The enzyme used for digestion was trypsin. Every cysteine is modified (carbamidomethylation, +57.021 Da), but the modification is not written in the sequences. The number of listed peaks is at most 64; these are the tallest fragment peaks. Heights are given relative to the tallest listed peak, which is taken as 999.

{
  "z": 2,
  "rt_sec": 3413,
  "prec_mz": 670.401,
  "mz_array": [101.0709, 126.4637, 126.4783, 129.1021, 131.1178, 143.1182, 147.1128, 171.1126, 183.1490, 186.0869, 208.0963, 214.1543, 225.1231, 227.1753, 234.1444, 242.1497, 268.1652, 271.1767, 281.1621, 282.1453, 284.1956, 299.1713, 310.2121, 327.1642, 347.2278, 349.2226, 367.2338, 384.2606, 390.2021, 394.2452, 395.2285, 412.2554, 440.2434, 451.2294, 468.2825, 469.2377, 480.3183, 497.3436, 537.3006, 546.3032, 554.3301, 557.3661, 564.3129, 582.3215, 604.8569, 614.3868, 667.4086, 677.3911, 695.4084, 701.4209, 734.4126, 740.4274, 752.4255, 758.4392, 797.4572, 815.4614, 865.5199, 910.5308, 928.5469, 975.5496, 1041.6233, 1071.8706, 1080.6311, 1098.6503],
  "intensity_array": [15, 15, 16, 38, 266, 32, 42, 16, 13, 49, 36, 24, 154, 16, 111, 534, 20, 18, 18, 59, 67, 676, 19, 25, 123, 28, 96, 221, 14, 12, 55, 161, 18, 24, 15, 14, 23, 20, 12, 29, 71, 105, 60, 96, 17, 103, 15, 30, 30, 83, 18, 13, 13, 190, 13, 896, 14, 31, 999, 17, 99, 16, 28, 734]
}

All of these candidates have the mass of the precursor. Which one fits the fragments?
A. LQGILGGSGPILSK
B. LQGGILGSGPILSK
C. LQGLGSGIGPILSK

A
Tally of matched b and y ions: 14 for A, 11 for B and 11 for C.

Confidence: very high
Explained peaks:
m/z 147.1128: y1
m/z 234.1444: y2
m/z 347.2278: y3
m/z 557.3661: y5
m/z 614.3868: y6
m/z 701.4209: y7
m/z 758.4392: y8
m/z 815.4614: y9
m/z 928.5469: y10
m/z 1041.6233: y11
m/z 1098.6503: y12
m/z 242.1497: b2
m/z 299.1713: b3
m/z 412.2554: b4
m/z 129.1021: y1-H2O
m/z 740.4274: y8-H2O
m/z 797.4572: y9-H2O
m/z 910.5308: y10-H2O
m/z 1080.6311: y12-H2O
m/z 604.8569: y13-H2O²⁺
m/z 225.1231: b2-NH3
m/z 281.1621: b3-H2O
m/z 282.1453: b3-NH3
m/z 394.2452: b4-H2O
m/z 395.2285: b4-NH3
m/z 214.1543: a2
m/z 271.1767: a3
m/z 384.2606: a4
m/z 143.1182: internal-GI-CO
m/z 171.1126: internal-GI
m/z 186.0869: internal-QG
m/z 227.1753: internal-IL
m/z 268.1652: internal-GPI
m/z 284.1956: internal-GIL
m/z 101.0709: Q immonium